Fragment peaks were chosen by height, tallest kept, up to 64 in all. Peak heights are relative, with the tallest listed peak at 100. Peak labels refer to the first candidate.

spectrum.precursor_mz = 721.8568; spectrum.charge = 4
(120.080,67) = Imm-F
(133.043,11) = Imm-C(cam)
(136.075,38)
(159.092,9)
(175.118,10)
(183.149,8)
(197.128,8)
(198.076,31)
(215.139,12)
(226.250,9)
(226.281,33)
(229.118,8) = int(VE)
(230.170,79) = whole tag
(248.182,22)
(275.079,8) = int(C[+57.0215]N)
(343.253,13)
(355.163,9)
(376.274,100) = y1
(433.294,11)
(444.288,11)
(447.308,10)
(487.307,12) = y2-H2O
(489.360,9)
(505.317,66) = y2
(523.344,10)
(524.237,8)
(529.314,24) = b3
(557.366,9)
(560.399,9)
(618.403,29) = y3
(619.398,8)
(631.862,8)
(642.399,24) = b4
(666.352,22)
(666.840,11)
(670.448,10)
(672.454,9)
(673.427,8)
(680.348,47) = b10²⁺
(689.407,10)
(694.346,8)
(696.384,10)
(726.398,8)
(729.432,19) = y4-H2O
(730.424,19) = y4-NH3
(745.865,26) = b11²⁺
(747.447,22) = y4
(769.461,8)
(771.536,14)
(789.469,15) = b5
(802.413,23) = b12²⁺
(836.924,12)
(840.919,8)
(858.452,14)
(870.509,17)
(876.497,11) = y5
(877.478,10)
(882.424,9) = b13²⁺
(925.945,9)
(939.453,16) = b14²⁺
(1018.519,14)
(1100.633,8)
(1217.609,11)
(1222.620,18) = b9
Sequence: [+229.1629]-AVEIFTTC[+57.0215]AHMIC[+57.0215]NMEELEK[+229.1629]
Confidence in the match: confident
Monoisotopic mass: 2883.4045 Da; Bonds covered: 14 of 19; Protein: Importin-9 (IPO9, Q96P70); Position in protein: 211-230; Protein's organism: Homo sapiens; Observed mass: 2883.398 Da; Residues the ladder does not order: A1-E3, T6-A9

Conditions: This sample is of Homo sapiens origin. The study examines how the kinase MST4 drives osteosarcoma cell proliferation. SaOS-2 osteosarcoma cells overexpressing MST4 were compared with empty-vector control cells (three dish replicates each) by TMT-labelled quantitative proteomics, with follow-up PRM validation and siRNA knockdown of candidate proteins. Conditions of this sample: strain: SaOS-2; material: osteosarcoma cells; tmt mix: MST4 overexpression and empty vector control, three replicates each. The proteins had been digested by trypsin. Instrument: Orbitrap Fusion, HCD.